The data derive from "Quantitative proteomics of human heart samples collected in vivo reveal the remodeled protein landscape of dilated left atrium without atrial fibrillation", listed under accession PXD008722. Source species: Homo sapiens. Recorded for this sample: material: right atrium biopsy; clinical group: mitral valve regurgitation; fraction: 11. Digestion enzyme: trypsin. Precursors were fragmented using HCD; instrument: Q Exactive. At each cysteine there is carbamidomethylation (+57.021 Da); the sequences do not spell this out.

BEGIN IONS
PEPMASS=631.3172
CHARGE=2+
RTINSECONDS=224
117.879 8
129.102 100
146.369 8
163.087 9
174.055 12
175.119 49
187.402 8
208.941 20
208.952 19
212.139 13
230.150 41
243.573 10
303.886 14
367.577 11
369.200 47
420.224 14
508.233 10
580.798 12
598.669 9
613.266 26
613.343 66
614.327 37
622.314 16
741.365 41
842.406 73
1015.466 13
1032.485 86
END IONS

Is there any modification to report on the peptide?
Yes, list oxidation to kynurenine on W3.

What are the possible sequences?
TKW(+3.99)TKEDGHR
Probability correct: 90%

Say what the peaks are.
175.119 y1; 369.200 y3; 613.266 y5; 741.365 y6; 842.406 y7; 1032.485 y8; 580.798 y9^2; 230.150 b2; 420.224 b3; 1015.466 y8-NH3; 508.233 y8-NH3^2; 212.139 b2-H2O; 622.314 p-H2O^2

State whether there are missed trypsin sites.
2 missed: after K2 and K5.

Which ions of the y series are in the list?
y1, y3, y5, y6, y7, y8 and y9.

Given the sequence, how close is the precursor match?
Error -1.0 ppm vs. calculated m/z 631.3178.

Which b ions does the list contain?
b2 and b3.